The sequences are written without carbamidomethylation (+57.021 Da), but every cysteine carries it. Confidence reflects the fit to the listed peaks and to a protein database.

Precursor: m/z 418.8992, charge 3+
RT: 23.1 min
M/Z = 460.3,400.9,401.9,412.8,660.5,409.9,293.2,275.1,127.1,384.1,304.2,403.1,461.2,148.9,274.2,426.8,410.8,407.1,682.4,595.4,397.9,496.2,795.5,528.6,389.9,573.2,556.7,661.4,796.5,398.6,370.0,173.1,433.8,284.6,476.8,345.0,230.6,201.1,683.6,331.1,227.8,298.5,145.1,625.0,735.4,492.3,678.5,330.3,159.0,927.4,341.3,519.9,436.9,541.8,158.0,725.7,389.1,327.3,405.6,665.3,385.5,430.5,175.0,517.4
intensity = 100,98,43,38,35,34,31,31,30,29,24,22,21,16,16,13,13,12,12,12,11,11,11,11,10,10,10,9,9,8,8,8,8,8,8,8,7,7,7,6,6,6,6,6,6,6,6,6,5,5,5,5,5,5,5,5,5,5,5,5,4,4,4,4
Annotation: 304.2 [y2], 460.3 [y4], 660.5 [y6], 159.0 [b2], 496.2 [b5], 595.4 [b6], 682.4 [b7], 795.5 [b8], 398.6 [b8 2+], 426.8 [b9 2+], 461.2 [y4 13C], 661.4 [y6 13C], 683.6 [b7 13C]
Possible sequences:
1. ASTHVVSIGVER	0.99
Mods: none | Molecular formula: C53H91N17O18 | Calculated monoisotopic mass: 1253.6728 Da | Error: +2.4 ppm | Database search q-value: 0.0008 | Termini: one end was not made by the enzyme | Residues whose order the peaks leave open: A1-S2, T3-V5, E11-R12

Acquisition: Origin (species): Cutibacterium granulosum DSM 20700. Protease for the digest: trypsin. Instrument and fragmentation method: Orbitrap Fusion Lumos, CID. MS2 resolution: low (0.5 m/z tolerance).